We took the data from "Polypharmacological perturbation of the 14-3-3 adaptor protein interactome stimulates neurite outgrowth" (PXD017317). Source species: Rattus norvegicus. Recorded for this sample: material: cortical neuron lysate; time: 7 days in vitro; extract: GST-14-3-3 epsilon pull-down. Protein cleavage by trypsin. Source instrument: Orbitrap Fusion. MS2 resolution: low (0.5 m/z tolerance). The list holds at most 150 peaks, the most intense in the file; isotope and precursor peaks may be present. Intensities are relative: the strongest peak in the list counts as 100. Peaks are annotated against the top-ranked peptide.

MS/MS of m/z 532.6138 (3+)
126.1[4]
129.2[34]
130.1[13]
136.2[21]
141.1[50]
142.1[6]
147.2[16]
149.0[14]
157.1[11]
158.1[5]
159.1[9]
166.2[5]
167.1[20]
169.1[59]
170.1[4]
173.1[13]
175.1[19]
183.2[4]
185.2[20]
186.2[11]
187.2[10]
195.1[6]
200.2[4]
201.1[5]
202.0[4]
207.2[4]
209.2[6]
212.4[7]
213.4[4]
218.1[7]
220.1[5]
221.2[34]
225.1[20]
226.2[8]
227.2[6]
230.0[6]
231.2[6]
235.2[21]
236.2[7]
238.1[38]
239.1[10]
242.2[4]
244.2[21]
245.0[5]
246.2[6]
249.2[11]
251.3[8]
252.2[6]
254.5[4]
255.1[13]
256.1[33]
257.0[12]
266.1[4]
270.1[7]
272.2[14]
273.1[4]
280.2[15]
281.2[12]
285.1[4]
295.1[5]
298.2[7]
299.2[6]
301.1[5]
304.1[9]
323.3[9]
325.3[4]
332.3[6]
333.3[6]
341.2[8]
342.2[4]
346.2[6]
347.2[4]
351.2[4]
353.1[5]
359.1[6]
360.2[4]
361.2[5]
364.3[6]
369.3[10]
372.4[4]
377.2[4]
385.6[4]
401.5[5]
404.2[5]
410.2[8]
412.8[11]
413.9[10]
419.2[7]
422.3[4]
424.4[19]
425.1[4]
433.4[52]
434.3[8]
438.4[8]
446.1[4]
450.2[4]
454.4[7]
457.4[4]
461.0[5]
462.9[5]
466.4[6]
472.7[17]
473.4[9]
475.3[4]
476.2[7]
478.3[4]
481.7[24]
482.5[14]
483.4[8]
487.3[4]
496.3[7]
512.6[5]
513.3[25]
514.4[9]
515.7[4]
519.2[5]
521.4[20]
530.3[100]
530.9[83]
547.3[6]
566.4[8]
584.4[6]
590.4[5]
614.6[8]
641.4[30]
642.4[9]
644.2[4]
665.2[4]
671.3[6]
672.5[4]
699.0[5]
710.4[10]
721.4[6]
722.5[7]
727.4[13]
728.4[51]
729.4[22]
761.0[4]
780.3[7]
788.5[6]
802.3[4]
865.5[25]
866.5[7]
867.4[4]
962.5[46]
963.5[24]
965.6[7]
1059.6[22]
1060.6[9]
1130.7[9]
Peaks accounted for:
y1+ +R	175.1
y2+ +P	272.2
y5+ +PGS	513.3
y6+ +A	584.4
y7+ +G	641.4
y8+ +S	728.4
y9+ +H	865.5
y9++	433.4
y10+ +P	962.5
y10++	481.7
y11+ +P	1059.6
y11++	530.3
y12+ +A	1130.7
b2+ +AP	169.1
b3+ +S	256.1
b4+ +L	369.3
y1-H2O+	157.1
y8-H2O+	710.4
y9-H2O++	424.4
b3-H2O+	238.1
a2+	141.1
y3-H2O+ or a4+	341.2
y5+ isotope	514.4
y7+ isotope	642.4
y8+ isotope	729.4
y9+ isotope	866.5
y10+ isotope	963.5
y11+ isotope	1060.6
Best match: APSLPAPPHSGAPGSPR - 0.99
Formula: C70H110N22O21
Calculated mass: 1594.8216 Da
Backbone bonds with an ion: 13 of 16
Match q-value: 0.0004
Protein match: Ankyrin repeat domain-containing protein 34A (Ankrd34a, Q5BJT1)
Position in protein: 446-462
Neutral mass: 1594.820 Da
Residues the ladder does not order: A1-P2, P13-S15